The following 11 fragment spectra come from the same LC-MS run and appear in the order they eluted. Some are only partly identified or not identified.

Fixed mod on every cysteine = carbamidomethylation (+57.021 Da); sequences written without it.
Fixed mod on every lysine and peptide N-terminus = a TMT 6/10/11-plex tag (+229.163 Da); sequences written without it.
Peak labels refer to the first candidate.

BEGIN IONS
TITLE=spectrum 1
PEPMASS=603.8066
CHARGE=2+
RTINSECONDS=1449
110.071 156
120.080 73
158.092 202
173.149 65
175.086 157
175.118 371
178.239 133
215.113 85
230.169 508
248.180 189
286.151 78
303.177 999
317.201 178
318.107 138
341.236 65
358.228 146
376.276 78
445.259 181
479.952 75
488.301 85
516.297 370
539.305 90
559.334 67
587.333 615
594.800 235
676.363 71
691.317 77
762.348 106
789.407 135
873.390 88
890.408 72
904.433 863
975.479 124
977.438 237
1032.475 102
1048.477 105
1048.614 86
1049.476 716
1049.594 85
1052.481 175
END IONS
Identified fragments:
- 175.118: y1
- 303.177: y2
- 890.408: y7
- 317.201: b1
- 789.407: b5
- 904.433: b6
- 158.092: y1-NH3
- 286.151: y2-NH3
- 873.390: y7-NH3
- 594.800: prec-H2O++
- 110.071: imm H
- 120.080: imm F
- 230.169: tag ion
Peptide candidates:
1. SHFTSDQR [0.50]
2. another sequence or form [0.50]

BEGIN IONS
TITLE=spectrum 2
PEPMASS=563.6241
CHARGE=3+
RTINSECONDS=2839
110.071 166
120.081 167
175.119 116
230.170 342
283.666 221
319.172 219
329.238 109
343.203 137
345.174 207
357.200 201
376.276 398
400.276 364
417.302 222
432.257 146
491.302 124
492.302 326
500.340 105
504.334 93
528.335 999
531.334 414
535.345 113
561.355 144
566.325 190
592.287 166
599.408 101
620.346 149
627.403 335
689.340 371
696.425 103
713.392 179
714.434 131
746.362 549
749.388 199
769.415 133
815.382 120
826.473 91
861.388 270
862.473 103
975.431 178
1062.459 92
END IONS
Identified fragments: -
Peptide candidates: unidentified

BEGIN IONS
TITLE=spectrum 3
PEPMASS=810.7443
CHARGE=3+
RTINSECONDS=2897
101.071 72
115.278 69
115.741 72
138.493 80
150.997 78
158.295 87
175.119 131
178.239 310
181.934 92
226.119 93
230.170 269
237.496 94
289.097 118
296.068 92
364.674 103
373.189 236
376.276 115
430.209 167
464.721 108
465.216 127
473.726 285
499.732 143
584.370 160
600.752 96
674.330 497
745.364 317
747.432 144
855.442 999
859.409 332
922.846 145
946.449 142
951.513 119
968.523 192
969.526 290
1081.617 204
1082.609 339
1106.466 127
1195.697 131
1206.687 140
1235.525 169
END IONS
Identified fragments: -
Peptide candidates: no confident match
Part of the spectrum fits: NTNDANSCQIIIPQNQVNR (3+, m/z 810.08): y1 175.119, b4 674.330, b5 745.364, y7 855.442, b6 859.409, b7 946.449, y8 968.523, y9 1081.617, b8 1106.466

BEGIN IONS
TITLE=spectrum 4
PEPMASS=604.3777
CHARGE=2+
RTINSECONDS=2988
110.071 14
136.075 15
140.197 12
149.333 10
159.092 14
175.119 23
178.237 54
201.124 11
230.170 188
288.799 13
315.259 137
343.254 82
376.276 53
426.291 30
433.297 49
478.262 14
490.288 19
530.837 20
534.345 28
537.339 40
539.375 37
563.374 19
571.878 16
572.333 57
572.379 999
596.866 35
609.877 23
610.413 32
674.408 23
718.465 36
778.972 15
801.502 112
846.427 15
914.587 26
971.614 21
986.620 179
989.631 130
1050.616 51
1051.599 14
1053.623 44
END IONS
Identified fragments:
- 376.276: y1
- 433.297: y2
- 534.345: y3
- 343.254: b1
- 674.408: b4
- 315.259: a1
- 230.170: tag ion
Peptide candidates:
1. IVTMTGK [0.40]
2. another sequence or form [0.60]

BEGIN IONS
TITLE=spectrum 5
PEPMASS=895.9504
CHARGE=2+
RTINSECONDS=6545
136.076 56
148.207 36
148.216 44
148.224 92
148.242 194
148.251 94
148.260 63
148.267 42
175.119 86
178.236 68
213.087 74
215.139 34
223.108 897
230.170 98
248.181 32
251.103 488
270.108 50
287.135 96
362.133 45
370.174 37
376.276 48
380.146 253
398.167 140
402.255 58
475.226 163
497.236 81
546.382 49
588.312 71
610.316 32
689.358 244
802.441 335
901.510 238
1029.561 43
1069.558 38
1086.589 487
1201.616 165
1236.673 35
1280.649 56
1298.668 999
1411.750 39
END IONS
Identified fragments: -
Peptide candidates: unidentified

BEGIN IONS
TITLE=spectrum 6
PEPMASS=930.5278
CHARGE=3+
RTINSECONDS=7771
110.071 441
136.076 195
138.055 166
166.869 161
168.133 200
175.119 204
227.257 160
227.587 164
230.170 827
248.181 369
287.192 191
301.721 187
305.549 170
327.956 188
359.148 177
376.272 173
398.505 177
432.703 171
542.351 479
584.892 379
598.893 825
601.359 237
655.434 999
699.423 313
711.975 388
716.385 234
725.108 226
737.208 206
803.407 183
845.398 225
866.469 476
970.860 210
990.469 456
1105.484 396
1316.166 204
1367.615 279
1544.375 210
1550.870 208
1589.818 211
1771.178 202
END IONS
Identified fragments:
- 175.119: y1
- 990.469: y9
- 1105.484: y10
- 1367.615: y12
- 542.351: b6++
- 598.893: b7++
- 655.434: b8++
- 711.975: b9++
- 136.076: imm Y
- 230.170: tag ion
Peptide candidates:
1. KIGQPTLLLYVDAGPETMTQR [0.90]
Error: +1.9 ppm; Residues the ladder does not order: K1-T6, Y10-V11, A13-Q20

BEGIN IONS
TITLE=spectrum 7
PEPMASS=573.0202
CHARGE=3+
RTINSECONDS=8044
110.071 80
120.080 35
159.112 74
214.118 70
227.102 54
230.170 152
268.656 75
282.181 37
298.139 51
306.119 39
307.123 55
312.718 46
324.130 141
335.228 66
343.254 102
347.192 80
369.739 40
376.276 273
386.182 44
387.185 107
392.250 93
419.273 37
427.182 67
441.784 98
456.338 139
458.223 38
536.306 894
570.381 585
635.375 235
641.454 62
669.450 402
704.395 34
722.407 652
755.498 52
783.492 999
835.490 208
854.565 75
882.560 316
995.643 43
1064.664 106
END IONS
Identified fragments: -
Peptide candidates: no peptide assigned

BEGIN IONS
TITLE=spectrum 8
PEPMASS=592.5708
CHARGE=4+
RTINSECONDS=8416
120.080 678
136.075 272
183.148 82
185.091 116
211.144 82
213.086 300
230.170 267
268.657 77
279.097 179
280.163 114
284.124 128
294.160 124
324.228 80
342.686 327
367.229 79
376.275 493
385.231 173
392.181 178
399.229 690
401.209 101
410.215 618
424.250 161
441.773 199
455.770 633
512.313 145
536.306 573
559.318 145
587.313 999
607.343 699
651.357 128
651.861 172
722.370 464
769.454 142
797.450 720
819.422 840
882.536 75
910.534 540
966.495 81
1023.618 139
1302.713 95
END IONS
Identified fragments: -
Peptide candidates: unidentified
Part of the spectrum fits: HGYPLIIYDVFPDACK (4+, m/z 592.32): y1 376.275, b2 424.250, y2 536.306, b3 587.313, y3 607.343, y4 722.370, b5 797.450, y5 819.422, b6 910.534, y6 966.495, b7 1023.618

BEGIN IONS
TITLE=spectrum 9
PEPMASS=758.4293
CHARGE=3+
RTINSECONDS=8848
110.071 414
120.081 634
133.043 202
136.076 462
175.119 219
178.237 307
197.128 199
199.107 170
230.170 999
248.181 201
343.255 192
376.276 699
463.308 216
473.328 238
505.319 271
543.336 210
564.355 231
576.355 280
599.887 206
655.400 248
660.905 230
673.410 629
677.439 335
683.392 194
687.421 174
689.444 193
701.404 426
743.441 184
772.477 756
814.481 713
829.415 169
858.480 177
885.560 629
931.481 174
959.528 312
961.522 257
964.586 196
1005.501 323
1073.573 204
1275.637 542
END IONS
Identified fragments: -
Peptide candidates: unassigned

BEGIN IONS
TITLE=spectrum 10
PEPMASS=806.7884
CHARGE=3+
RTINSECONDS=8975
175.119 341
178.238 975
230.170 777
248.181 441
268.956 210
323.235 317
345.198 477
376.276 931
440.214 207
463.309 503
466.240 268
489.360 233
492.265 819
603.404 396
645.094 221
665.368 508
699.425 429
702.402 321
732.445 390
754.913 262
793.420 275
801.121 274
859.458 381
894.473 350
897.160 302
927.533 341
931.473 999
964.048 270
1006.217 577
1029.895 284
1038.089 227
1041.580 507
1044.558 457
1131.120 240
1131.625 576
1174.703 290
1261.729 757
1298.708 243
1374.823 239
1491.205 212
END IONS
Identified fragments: -
Peptide candidates: unidentified

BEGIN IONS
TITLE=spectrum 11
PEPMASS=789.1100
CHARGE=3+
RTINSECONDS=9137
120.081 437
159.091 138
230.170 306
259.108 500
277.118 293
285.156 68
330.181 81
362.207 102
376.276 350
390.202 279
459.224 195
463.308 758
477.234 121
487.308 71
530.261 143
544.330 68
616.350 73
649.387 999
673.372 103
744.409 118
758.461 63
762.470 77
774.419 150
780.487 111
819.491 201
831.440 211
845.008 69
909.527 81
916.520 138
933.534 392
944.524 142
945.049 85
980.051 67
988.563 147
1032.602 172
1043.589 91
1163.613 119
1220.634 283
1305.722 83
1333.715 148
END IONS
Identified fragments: -
Peptide candidates: unknown

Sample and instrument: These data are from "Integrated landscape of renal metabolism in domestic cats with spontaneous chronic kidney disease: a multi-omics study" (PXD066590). Taxonomy: Felis catus. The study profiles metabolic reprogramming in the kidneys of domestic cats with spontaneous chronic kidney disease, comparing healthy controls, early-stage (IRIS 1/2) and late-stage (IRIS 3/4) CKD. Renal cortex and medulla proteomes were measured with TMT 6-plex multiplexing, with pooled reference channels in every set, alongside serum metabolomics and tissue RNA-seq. Sample details: material: kidney medulla. Digestion was done with trypsin. The spectra were recorded on Orbitrap Fusion Lumos.